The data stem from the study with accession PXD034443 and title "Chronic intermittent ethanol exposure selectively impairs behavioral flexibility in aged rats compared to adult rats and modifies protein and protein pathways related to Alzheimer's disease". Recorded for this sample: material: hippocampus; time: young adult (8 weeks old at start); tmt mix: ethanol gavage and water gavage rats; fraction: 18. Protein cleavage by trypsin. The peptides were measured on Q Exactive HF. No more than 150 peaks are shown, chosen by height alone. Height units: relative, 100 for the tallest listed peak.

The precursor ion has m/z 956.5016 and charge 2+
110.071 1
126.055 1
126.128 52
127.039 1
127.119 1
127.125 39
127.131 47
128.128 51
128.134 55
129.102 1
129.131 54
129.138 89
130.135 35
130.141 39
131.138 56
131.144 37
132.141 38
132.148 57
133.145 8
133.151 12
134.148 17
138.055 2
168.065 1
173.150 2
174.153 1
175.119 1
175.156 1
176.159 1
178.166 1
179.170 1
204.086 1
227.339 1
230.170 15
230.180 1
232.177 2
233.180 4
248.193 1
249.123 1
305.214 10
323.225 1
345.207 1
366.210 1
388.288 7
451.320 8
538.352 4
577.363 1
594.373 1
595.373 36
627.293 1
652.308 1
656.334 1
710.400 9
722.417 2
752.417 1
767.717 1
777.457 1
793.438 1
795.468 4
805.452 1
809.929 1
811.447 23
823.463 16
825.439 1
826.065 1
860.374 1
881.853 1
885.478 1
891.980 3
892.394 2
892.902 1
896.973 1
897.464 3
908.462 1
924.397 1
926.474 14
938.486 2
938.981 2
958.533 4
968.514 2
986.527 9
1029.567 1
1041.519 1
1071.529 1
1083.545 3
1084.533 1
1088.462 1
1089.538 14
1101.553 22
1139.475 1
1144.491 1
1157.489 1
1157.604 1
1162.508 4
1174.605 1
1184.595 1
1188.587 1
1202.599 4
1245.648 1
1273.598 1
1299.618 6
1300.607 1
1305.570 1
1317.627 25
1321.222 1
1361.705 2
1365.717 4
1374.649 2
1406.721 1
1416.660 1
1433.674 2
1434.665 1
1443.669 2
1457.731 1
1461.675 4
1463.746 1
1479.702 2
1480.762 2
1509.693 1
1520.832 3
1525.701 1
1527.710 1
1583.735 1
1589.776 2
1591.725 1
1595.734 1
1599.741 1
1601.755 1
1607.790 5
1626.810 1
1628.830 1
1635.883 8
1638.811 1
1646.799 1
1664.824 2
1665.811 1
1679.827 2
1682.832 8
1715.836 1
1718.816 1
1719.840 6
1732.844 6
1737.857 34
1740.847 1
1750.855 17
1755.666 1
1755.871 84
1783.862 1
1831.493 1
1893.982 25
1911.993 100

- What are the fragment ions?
  - 451.320: y1+
- 538.352: y2+
- 595.373: y3+
- 710.400: y4+
- 811.447: y5+
- 926.474: y6+
- 1089.538: y7+
- 1635.883: y9+
- 891.980: y10++
- 823.463: b4+
- 986.527: b5+
- 1101.553: b6+
- 1202.599: b7+
- 1317.627: b8+
- 1374.649: b9+
- 1461.675: b10+
- 577.363: y3-H2O+
- 793.438: y5-H2O+
- 908.462: y6-H2O+
- 1071.529: y7-H2O+
- 752.417: y8-H2O++
- 809.929: y9-NH3++
- 805.452: b4-H2O+
- 968.514: b5-H2O+
- 1083.545: b6-H2O+
- 1084.533: b6-NH3+
- 1184.595: b7-H2O+
- 1299.618: b8-H2O+
- 1443.669: b10-H2O+
- 249.123: a2+
- 795.468: a4+
- 958.533: a5+
- 1174.605: a7+
- 1911.993: precursor+
- 825.439: int NK(tmtpro)YD
- 305.214: intact tag
- 126.128: tag reporter
- 127.119: tag reporter
- 127.125: tag reporter
- 127.131: tag reporter
- 128.128: tag reporter
- 128.134: tag reporter
- 129.131: tag reporter
- 129.138: tag reporter
- 130.135: tag reporter
- 130.141: tag reporter
- 131.138: tag reporter
- 131.144: tag reporter
- 132.141: tag reporter
- 132.148: tag reporter
- 133.145: tag reporter
- 133.151: tag reporter
- 134.148: tag reporter

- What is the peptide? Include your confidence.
  EFNK(tmtpro)YDTDGSK(tmtpro)
Est. probability: 0.99